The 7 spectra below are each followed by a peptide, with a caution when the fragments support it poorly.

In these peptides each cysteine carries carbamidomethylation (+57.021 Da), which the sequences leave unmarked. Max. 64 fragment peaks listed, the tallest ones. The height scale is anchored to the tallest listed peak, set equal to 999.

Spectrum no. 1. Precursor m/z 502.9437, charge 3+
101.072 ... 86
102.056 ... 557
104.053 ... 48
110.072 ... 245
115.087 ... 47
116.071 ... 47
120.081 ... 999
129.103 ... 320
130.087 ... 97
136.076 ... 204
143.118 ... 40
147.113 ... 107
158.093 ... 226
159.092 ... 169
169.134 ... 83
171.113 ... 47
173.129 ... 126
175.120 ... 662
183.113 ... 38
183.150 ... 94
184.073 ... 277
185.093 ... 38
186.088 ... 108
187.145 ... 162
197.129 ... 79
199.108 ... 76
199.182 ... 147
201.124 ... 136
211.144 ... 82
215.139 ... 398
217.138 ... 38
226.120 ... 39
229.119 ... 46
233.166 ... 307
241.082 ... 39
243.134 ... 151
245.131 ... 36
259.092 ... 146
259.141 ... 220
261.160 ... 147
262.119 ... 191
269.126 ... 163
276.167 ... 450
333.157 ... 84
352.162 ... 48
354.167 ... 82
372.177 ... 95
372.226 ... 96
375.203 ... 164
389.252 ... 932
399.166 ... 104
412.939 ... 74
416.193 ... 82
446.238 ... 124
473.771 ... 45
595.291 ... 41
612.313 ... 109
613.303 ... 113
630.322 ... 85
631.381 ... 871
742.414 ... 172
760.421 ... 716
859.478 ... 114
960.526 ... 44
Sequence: unknown
Measured neutral mass: 1505.809 Da

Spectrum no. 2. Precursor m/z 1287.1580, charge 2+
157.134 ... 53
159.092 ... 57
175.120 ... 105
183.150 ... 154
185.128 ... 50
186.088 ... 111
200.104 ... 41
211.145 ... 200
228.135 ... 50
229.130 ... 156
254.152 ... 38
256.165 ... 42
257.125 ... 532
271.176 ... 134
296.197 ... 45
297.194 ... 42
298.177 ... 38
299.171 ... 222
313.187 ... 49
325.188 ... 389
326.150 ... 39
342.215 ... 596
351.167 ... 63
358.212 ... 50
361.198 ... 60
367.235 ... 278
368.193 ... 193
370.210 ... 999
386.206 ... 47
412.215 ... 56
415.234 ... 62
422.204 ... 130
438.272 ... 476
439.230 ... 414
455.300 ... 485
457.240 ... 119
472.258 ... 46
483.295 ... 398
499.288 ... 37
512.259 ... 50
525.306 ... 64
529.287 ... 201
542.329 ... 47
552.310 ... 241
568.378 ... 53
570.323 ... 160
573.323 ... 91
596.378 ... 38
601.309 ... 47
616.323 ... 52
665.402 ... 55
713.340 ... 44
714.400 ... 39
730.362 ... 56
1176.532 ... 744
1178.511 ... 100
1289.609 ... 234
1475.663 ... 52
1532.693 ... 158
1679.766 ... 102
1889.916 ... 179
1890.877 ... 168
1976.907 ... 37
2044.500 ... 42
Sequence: LGGAAILSPIFGWLPSMMNSPAWR as its M+1 isotope
Estimated confidence: very strong
Bonds covered: 16 of 23; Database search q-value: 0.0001; Source protein: Importin subunit beta-3 (NCU02357, Q7S4W9); Measured neutral mass: 2572.301 Da (M+1 peak); Stretches of unproven order: L1-G3, P9-I10, P15-M18, P21-A22
Annotation: 159.092 is W immonium, 175.120 is y1, 186.088 is int GGA, 200.104 is int GAA, 228.135 is b3, 256.165 is int AAI, 257.125 is int GGAA, 271.176 is a4, 298.177 is int LSP, 299.171 is b4, 313.187 is int GAAI, 342.215 is a5, 358.212 is int PIF, 361.198 is y2, 370.210 is b5, 415.234 is int PIFG, 455.300 is a6, 483.295 is b6, 512.259 is y4-17, 529.287 is y4, 568.378 is a7, 596.378 is b7, 601.309 is int PIFGW, 616.323 is y5, 665.402 is b8-18, 713.340 is y6-17, 714.400 is int PIFGWL, 730.362 is y6, 1176.532 is y10, 1289.609 is y11, 1475.663 is y12, 1532.693 is y13, 1679.766 is y14, 1889.916 is y16

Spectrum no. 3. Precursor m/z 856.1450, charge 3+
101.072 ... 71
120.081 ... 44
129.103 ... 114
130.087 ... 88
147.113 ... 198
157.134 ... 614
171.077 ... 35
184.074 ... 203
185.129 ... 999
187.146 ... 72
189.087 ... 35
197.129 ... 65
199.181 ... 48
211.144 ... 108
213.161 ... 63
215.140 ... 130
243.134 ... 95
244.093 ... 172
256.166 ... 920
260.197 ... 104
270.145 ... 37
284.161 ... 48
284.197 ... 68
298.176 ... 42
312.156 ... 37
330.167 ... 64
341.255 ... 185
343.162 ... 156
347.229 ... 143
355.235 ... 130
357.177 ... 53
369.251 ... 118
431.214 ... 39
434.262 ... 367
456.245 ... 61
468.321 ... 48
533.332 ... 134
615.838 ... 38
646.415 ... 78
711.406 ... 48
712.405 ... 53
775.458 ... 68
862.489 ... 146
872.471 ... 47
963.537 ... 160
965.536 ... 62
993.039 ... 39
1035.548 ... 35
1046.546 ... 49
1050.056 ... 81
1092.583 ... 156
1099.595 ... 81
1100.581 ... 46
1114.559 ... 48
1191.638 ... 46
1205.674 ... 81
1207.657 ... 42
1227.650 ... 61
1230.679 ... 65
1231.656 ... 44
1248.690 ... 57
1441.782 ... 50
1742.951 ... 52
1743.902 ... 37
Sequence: IAAIVDQISTLTLLETSELVSSLK with a sodium ion in place of a proton (+21.982 Da) (unlocalised)
Estimated confidence: strong
Source protein: Large ribosomal subunit protein bL12m (mrpl12, Q7RYV0); Measured neutral mass: 2565.413 Da
Annotation: 101.072 is Q immonium, 129.103 is y1-18, 130.087 is y1-17, 147.113 is y1, 157.134 is a2, 171.077 is int ST-18, 185.129 is b2, 187.146 is int TL-28, 189.087 is int ST, 197.129 is int TL-18, 213.161 is int IV, 215.140 is int TL, 243.134 is int EL, 244.093 is int DQ, 256.166 is b3, 260.197 is y2, 284.197 is int AIV, 312.156 is int SEL-18, 330.167 is int SEL, 341.255 is a4, 343.162 is int VDQ, 347.229 is y3, 355.235 is int AAIV, 357.177 is int DQI, 369.251 is b4, 431.214 is int TSEL, 434.262 is y4, 456.245 is int IVDQ, 468.321 is b5, 533.332 is y5, 646.415 is y6, 711.406 is b7, 775.458 is y7, 862.489 is y8, 963.537 is y9, 1050.056 is y19^2, 1099.595 is y20^2, 1114.559 is y10, 1227.650 is y11, 1441.782 is y13, 1742.951 is y16

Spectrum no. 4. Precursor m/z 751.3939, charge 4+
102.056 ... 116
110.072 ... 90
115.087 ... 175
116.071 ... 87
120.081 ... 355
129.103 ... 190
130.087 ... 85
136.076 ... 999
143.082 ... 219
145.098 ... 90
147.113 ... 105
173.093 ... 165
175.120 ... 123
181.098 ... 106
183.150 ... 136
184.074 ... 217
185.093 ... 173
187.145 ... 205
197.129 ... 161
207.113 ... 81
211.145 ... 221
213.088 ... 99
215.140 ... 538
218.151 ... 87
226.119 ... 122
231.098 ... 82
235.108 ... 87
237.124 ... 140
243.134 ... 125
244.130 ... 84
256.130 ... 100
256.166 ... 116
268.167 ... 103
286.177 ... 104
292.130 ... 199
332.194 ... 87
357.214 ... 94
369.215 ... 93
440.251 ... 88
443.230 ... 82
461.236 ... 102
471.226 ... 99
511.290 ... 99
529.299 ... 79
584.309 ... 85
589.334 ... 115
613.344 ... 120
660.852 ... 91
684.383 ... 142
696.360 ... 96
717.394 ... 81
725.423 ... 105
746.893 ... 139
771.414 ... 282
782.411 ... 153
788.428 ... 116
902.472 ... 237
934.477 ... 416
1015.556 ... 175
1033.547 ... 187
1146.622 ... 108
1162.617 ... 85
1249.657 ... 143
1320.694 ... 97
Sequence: AALTTALTISTETYATAASFLNAQKENAK as its M+2 isotope
Estimated confidence: very strong
Bonds covered: 18 of 28; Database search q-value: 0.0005; Source protein: CAP20-virulence factor (NCU03370, V5IN93); Measured neutral mass: 3001.546 Da (M+2 peak); Stretches of unproven order: T5-A6, L7-Y14, T16-A17
Annotation: 102.056 is E immonium, 115.087 is a2, 120.081 is F immonium, 129.103 is y1-18, 130.087 is y1-17, 136.076 is Y immonium, 143.082 is b2, 145.098 is int TA-28, 147.113 is y1, 173.093 is int TA, 187.145 is int LT-28, 197.129 is int LT-18, 207.113 is int YA-28, 213.088 is int TE-18, 215.140 is int LT, 218.151 is y2, 226.119 is int ATA-18, 231.098 is int TE, 235.108 is int YA, 244.130 is int ATA, 256.166 is b3, 268.167 is int ALT-18, 286.177 is int ALT, 332.194 is y3, 357.214 is b4, 440.251 is b5-18, 443.230 is y4-18, 461.236 is y4, 511.290 is b6-18, 529.299 is b6, 589.334 is y5, 660.852 is y12^2, 717.394 is y6, 725.423 is b8-18, 746.893 is y14^2, 782.411 is y15^2, 788.428 is y7, 902.472 is y8, 1015.556 is y9, 1162.617 is y10, 1249.657 is y11, 1320.694 is y12

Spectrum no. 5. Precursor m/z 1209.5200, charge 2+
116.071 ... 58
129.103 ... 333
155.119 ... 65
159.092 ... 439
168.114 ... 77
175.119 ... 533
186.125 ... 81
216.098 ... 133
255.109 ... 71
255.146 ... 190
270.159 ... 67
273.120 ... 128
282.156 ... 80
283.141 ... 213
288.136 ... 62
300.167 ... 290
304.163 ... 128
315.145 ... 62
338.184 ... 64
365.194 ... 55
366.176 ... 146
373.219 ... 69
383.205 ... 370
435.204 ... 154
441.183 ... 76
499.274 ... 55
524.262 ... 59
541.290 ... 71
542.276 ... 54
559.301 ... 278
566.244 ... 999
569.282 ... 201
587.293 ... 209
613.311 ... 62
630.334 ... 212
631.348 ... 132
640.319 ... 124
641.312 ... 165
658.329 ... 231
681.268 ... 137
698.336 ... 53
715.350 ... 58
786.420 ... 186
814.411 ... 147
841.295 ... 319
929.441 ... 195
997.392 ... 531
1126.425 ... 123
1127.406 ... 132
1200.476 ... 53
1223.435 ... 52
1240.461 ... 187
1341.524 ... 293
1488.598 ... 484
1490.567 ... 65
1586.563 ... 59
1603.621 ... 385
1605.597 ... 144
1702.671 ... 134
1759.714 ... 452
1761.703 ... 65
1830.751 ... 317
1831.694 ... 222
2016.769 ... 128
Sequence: KGNTWAGVDFTNEGVCDMMER as its M+1 isotope
Estimated confidence: very strong
Bonds covered: 17 of 20; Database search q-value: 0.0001; Source protein: T-complex protein 1 subunit eta (NCU09700, Q7S2S6); Measured neutral mass: 2417.025 Da (M+1 peak); Stretches of unproven order: K1-G2, T4-W5, G14-V15
Annotation: 159.092 is W immonium, 168.114 is b2-18, 175.119 is y1, 186.125 is b2, 216.098 is int NT, 255.109 is int GNT-18, 273.120 is int GNT, 282.156 is b3-18, 283.141 is b3-17, 288.136 is int TW, 300.167 is b3, 304.163 is y2, 315.145 is int WAG, 383.205 is b4-18, 435.204 is y3, 559.301 is a5, 566.244 is y4, 569.282 is b5-18, 587.293 is b5, 630.334 is a6, 640.319 is b6-18, 641.312 is b6-17, 658.329 is b6, 681.268 is y5, 698.336 is b7-17, 715.350 is b7, 814.411 is b8, 841.295 is y6, 929.441 is b9, 997.392 is y8, 1126.425 is y9, 1223.435 is y10-17, 1240.461 is y10, 1341.524 is y11, 1488.598 is y12, 1586.563 is y13-17, 1603.621 is y13, 1702.671 is y14, 1759.714 is y15, 1830.751 is y16

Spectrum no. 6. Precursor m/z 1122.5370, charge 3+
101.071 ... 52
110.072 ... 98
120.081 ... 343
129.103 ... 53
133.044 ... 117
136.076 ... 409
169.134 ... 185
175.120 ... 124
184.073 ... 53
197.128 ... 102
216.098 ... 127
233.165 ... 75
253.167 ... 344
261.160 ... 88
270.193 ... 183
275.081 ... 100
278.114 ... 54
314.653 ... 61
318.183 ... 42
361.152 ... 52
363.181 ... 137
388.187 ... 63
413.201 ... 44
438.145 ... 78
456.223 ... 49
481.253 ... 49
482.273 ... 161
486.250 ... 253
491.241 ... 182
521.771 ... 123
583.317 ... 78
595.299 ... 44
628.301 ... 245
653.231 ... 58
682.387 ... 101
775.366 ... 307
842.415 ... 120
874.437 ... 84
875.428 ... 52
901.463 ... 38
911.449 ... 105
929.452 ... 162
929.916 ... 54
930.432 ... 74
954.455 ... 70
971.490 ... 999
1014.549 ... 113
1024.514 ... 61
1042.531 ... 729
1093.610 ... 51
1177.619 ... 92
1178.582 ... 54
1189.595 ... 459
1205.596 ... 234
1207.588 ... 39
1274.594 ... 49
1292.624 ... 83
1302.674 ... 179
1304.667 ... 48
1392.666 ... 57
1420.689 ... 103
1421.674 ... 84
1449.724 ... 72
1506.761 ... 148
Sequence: IRPDTVCSLYSQCNYGFLFAPVFHQGMR as its M+2 isotope
Estimated confidence: strong
Alternative assignments: IRPDTVCSLYSQCN[Deamidated]YGFLFAPVFHQGMR as its M+1 isotope (very weak)
Deamidation and a 13C precursor both add about 1 Da.
Bonds covered: 20 of 27; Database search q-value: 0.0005; Source protein: Anthranilate phosphoribosyltransferase (trp-4, Q7RZ63); Measured neutral mass: 3364.589 Da (M+2 peak); Stretches of unproven order: I1-R2, P3-D4, C13-Y15, G16-F17, F19-A20, G26-M27
Annotation (first sequence): 101.071 is Q immonium, 110.072 is H immonium, 120.081 is F immonium, 133.044 is C(cam) immonium, 136.076 is Y immonium, 169.134 is int PV-28, 175.120 is y1, 197.128 is int PV, 216.098 is int SQ, 233.165 is int FL-28, 253.167 is b2-17, 261.160 is int FL, 270.193 is b2, 275.081 is int CN, 278.114 is int NY, 314.653 is y5^2, 318.183 is int GFL, 361.152 is int TVC, 363.181 is y3, 388.187 is y6^2, 413.201 is b7-17^2, 438.145 is int CNY, 456.223 is b8-18^2, 481.253 is int PVFH, 482.273 is b4, 486.250 is y8^2, 491.241 is y4, 521.771 is b9^2, 583.317 is b5, 595.299 is y10^2, 628.301 is y5, 682.387 is b6, 775.366 is y6, 842.415 is b7, 874.437 is y7, 911.449 is b8-18, 929.452 is b8, 954.455 is y8-17, 971.490 is y8, 1024.514 is b9-18, 1042.531 is b9, 1189.595 is y10, 1205.596 is b10, 1292.624 is b11, 1302.674 is y11, 1420.689 is b12, 1506.761 is y13

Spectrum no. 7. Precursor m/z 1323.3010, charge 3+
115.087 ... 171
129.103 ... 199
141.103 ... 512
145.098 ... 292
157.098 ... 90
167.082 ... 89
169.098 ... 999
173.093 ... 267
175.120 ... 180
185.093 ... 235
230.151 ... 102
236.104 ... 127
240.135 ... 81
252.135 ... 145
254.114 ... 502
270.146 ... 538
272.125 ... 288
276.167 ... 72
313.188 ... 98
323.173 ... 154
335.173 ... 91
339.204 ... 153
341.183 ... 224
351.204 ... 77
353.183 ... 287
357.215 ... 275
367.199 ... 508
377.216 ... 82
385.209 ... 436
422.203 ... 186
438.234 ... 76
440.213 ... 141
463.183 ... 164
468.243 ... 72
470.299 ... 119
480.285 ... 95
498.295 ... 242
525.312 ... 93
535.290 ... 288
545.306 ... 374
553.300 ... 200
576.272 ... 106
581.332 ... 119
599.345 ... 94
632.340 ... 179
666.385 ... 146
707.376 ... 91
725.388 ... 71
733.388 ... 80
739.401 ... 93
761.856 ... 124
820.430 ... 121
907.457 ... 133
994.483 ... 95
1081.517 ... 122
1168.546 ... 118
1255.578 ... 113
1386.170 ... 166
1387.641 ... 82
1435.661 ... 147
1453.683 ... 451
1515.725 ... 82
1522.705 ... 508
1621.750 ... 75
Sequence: TAPAPSSIITSAPYSDLTETLTKS[Phospho]PTSSSSSSTSPATTR as its M+2 isotope
Estimated confidence: strong
Bonds covered: 17 of 38; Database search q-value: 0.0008; Source protein: Uncharacterized protein (NCU11323, A7UWT3); Measured neutral mass: 3966.881 Da (M+2 peak); Stretches of unproven order: T1-A2, S6-I8, I9-S24, P25-T26, P35-A36
Annotation: 141.103 is int AP-28, 145.098 is a2, 157.098 is int PS-28, 167.082 is int PS-18, 169.098 is int AP, 173.093 is b2, 175.120 is y1, 185.093 is int PS, 230.151 is int TK, 240.135 is int APA, 252.135 is b3-18, 254.114 is int PSS-18, 270.146 is b3, 272.125 is int PSS, 276.167 is y2, 313.188 is a4, 323.173 is b4-18, 341.183 is b4, 353.183 is int PAPS, 367.199 is y7^2, 377.216 is y3, 385.209 is int PSSI, 438.234 is b5, 440.213 is int PAPSS, 463.183 is int PYSD, 498.295 is int PSSII, 545.306 is y5, 553.300 is int PAPSSI, 576.272 is int PYSDL, 599.345 is int PSSIIT, 632.340 is y6, 707.376 is b8-18, 725.388 is b8, 733.388 is y7, 761.856 is y16-98^2, 907.457 is y9, 994.483 is y10, 1081.517 is y11, 1168.546 is y12, 1255.578 is y13, 1386.170 is y27-98^2, 1435.661 is y15-18, 1453.683 is y15, 1515.725 is y30-98^2, 1522.705 is y16-98

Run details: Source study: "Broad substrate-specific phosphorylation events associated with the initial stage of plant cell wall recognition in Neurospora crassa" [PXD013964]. Organism of origin: Neurospora crassa. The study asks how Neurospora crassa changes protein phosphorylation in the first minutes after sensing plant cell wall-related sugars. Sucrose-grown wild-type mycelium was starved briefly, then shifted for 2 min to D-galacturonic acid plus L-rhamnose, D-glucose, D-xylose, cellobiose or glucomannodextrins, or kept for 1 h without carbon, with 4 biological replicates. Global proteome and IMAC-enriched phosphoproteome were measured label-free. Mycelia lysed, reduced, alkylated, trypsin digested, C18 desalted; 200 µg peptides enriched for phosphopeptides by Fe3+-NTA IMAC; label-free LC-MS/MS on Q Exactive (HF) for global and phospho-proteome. enzyme=trypsin.